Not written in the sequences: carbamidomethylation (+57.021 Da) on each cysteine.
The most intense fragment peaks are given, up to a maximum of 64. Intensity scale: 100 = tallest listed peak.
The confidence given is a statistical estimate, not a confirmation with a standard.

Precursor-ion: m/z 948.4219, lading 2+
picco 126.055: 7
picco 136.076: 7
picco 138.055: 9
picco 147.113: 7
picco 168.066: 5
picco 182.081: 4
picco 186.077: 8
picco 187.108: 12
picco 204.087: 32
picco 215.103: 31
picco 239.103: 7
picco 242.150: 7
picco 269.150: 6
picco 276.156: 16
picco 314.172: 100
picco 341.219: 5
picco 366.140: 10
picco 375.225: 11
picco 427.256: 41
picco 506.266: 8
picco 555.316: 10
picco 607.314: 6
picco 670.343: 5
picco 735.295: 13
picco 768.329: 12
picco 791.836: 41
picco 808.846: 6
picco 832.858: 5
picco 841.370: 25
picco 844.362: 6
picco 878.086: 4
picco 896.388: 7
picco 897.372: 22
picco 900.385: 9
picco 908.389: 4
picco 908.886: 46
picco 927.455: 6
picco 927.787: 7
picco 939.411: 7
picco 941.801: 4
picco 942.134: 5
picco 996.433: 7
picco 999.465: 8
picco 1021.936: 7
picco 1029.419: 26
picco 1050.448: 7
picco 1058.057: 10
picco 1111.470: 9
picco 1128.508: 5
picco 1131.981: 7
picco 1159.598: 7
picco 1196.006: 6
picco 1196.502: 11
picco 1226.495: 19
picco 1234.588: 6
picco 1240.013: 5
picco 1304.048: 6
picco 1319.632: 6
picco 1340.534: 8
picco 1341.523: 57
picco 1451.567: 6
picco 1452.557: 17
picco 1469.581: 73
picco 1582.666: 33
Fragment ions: no assignments
Candidates: no confident match

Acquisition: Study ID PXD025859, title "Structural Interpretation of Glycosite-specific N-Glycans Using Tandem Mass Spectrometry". Conditions of this sample: organism: Mus musculus; material: brain; treatment: sialidase. Cleavage enzyme: trypsin. Fragmentation: HCD; instrument: Orbitrap Fusion Lumos.